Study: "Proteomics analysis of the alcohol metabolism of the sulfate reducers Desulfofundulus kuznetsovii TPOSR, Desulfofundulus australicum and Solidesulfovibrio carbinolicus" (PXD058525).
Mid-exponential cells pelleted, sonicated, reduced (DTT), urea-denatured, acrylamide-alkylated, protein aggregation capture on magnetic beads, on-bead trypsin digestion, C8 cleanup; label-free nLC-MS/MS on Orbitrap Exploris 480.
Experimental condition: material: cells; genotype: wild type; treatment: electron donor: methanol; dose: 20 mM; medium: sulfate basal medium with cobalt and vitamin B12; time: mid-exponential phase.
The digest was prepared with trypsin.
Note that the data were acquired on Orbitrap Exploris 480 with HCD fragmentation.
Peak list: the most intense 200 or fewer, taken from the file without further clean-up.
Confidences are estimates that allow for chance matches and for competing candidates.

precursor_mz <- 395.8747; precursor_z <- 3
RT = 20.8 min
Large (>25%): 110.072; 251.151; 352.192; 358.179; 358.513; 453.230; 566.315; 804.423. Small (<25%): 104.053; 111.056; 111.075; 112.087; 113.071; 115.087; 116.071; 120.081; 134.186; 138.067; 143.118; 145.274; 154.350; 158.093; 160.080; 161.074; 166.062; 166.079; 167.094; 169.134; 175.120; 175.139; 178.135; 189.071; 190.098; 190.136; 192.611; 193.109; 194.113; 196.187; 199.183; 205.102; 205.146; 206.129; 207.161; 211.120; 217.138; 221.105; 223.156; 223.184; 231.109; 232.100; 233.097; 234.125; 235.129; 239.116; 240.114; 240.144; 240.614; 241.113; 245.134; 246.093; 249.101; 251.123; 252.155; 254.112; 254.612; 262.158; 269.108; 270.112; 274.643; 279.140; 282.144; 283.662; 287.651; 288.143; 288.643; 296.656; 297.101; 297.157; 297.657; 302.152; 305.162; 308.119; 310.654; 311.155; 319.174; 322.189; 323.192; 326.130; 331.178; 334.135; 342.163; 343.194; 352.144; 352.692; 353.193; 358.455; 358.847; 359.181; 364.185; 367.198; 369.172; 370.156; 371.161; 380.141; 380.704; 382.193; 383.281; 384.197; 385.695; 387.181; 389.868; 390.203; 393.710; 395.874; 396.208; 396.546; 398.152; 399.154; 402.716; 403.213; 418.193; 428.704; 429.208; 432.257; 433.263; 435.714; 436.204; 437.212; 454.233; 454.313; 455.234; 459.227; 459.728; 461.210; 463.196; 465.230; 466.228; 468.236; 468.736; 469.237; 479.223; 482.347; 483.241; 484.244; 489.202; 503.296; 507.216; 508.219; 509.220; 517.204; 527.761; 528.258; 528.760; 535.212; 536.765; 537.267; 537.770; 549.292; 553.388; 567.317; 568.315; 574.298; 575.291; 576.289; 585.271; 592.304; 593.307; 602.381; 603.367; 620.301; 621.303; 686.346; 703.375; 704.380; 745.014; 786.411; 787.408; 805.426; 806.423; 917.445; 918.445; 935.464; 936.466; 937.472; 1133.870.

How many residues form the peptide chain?
Number of residues: 9.

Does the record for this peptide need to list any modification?
No, none to report.

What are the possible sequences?
LHMTHIMFR (prob. 99%)

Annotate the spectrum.
175.12 [y1] | 322.19 [y2] | 453.23 [y3] | 566.32 [y4] | 283.66 [y4++] | 703.38 [y5] | 352.19 [y5++] | 804.42 [y6] | 402.72 [y6++] | 935.46 [y7] | 468.24 [y7++] | 536.77 [y8++] | 358.18 [y8+++] | 251.15 [b2] | 382.19 [b3] | 483.24 [b4] | 620.30 [b5] | 310.65 [b5++] | 367.20 [b6++] | 158.09 [y1-NH3] | 305.16 [y2-NH3] | 436.20 [y3-NH3] | 549.29 [y4-NH3] | 686.35 [y5-NH3] | 786.41 [y6-H2O] | 393.71 [y6-H2O++] | 459.23 [y7-H2O++] | 527.76 [y8-H2O++] | 364.19 [b3-H2O] | 465.23 [b4-H2O] | 223.16 [a2] | 592.30 [a5] | 389.87 [precursor-H2O+++] | 390.20 [precursor-NH3+++] | 395.87 [precursor+++] | 593.31 [precursor++] | 205.10 [internal MT-CO] | 211.12 [internal TH-CO] | 217.14 [internal IM-CO] | 221.11 [internal TH-H2O] | 233.10 [internal MT] | 239.12 [internal TH] | 241.11 [internal HM-CO] | 245.13 [internal IM] | 269.11 [internal HM] | 352.14 [internal HMT-H2O] | 370.16 [internal HMT] | 507.22 [internal HMTH] | 104.05 [immonium M] | 110.07 [immonium H] | 112.09 [immonium R-NH3] | 120.08 [immonium F] | 111.08 [immonium H iso1] | 252.16 [b2 iso1] | 270.11 [internal HM iso1] | 311.16 [b5++ iso1] | 323.19 [y2 iso1] | 352.69 [y5++ iso1] | 353.19 [y5++ iso2] | 358.51 [y8+++ iso1] | 358.85 [y8+++ iso2] | 359.18 [y8+++ iso3] | 371.16 [internal HMT iso1] | 396.21 [precursor+++ iso1] | 396.55 [precursor+++ iso2] | 403.21 [y6++ iso1] | 437.21 [y3-NH3 iso1] | 454.23 [y3 iso1] | 455.23 [y3 iso2] | 459.73 [y7-H2O++ iso1] | 468.74 [y7++ iso1] | 469.24 [y7++ iso2] | 484.24 [b4 iso1] | 508.22 [internal HMTH iso1] | 509.22 [internal HMTH iso2] | 528.26 [y8-H2O++ iso1] | 528.76 [y8-H2O++ iso2] | 537.27 [y8++ iso1] | 537.77 [y8++ iso2] | 567.32 [y4 iso1] | 568.32 [y4 iso2] | 621.30 [b5 iso1] | 704.38 [y5 iso1] | 787.41 [y6-H2O iso1] | 805.43 [y6 iso1] | 806.42 [y6 iso2] | 936.47 [y7 iso1] | 937.47 [y7 iso2]